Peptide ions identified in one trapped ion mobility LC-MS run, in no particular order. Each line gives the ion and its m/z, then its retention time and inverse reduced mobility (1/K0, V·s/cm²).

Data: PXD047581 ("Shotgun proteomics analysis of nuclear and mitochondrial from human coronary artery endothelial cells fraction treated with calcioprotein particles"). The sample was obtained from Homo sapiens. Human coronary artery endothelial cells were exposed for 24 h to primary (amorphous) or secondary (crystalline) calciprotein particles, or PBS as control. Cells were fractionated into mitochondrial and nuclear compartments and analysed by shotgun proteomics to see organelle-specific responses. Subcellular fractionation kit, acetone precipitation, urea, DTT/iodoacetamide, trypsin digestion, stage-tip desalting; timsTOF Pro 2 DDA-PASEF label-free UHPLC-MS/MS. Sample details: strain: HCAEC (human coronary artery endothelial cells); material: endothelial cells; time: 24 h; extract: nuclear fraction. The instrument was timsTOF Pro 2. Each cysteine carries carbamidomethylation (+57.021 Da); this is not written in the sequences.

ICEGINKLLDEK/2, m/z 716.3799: 23.8 min, 1/K0 1.032
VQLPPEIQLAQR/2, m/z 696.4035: 33.8 min, 1/K0 0.997
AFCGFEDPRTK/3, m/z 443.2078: 16.0 min, 1/K0 0.748
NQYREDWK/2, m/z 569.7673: 8.5 min, 1/K0 0.898
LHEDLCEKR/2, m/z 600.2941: 7.4 min, 1/K0 0.926
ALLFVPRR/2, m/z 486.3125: 20.9 min, 1/K0 0.852
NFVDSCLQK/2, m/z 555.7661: 17.2 min, 1/K0 0.867
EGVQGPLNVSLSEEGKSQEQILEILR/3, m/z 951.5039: 46.6 min, 1/K0 1.071
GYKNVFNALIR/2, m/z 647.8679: 29.6 min, 1/K0 0.986
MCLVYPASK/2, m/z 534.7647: 21.1 min, 1/K0 0.863
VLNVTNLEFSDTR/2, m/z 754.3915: 34.0 min, 1/K0 1.031
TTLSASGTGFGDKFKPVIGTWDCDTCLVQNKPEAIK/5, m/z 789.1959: 39.7 min, 1/K0 1.053
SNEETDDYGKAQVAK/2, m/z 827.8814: 8.6 min, 1/K0 1.052
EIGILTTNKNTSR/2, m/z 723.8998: 14.2 min, 1/K0 1.010
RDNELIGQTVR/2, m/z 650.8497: 12.3 min, 1/K0 0.944
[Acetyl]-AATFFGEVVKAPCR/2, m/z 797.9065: 43.4 min, 1/K0 1.099
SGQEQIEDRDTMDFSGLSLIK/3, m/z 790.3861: 40.1 min, 1/K0 1.022
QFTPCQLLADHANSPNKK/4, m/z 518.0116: 21.5 min, 1/K0 0.794
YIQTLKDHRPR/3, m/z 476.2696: 7.8 min, 1/K0 0.784
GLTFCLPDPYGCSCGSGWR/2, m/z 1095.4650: 45.0 min, 1/K0 1.194
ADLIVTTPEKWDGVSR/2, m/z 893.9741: 30.6 min, 1/K0 1.137
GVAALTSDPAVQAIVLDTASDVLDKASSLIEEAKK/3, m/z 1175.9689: 54.0 min, 1/K0 1.192
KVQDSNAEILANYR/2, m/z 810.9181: 17.3 min, 1/K0 1.051
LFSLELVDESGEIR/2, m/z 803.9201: 44.5 min, 1/K0 1.065
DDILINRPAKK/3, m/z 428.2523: 10.3 min, 1/K0 0.710
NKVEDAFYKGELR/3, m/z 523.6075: 17.1 min, 1/K0 0.846
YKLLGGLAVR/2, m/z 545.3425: 24.9 min, 1/K0 0.903
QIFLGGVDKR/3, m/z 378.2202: 16.7 min, 1/K0 0.734
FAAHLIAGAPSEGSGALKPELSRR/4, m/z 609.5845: 24.0 min, 1/K0 0.912
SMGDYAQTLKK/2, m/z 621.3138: 12.6 min, 1/K0 0.945
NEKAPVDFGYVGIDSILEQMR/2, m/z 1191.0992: 49.8 min, 1/K0 1.268
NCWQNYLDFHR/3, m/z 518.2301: 30.7 min, 1/K0 0.778
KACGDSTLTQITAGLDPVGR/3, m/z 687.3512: 34.8 min, 1/K0 0.957
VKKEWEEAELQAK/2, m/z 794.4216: 11.8 min, 1/K0 1.053
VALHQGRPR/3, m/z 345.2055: 6.7 min, 1/K0 0.706
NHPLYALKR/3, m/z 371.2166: 8.7 min, 1/K0 0.731
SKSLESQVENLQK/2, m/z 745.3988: 15.2 min, 1/K0 1.011
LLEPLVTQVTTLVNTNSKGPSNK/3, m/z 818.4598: 44.3 min, 1/K0 0.997
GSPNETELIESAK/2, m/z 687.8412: 18.9 min, 1/K0 0.981
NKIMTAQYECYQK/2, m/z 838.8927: 12.8 min, 1/K0 1.054
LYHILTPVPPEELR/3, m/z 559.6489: 34.2 min, 1/K0 0.827
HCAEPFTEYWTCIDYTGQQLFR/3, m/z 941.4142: 48.6 min, 1/K0 0.983
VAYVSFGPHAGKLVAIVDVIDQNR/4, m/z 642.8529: 44.0 min, 1/K0 0.933
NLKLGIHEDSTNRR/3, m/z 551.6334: 9.1 min, 1/K0 0.831
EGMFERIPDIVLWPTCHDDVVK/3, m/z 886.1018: 47.4 min, 1/K0 1.008
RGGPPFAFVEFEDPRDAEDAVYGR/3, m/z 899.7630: 42.0 min, 1/K0 1.024
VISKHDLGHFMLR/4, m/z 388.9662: 18.5 min, 1/K0 0.759
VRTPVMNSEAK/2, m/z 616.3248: 8.9 min, 1/K0 0.945
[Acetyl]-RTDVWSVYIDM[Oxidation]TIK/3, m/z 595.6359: 37.7 min, 1/K0 0.805
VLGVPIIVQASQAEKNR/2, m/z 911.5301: 32.7 min, 1/K0 1.230
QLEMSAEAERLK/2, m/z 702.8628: 16.9 min, 1/K0 1.038
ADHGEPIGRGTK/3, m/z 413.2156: 6.6 min, 1/K0 0.754
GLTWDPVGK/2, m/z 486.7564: 26.4 min, 1/K0 0.798
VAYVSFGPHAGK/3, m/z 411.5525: 16.4 min, 1/K0 0.758
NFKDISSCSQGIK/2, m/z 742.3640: 13.4 min, 1/K0 1.019
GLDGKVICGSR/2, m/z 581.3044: 10.8 min, 1/K0 0.952
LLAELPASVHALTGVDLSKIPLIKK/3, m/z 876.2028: 47.1 min, 1/K0 1.160
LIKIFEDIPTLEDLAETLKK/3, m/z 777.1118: 51.4 min, 1/K0 1.027
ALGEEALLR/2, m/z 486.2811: 23.0 min, 1/K0 0.831
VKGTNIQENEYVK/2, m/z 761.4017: 11.0 min, 1/K0 1.031
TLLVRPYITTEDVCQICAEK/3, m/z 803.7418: 36.1 min, 1/K0 1.044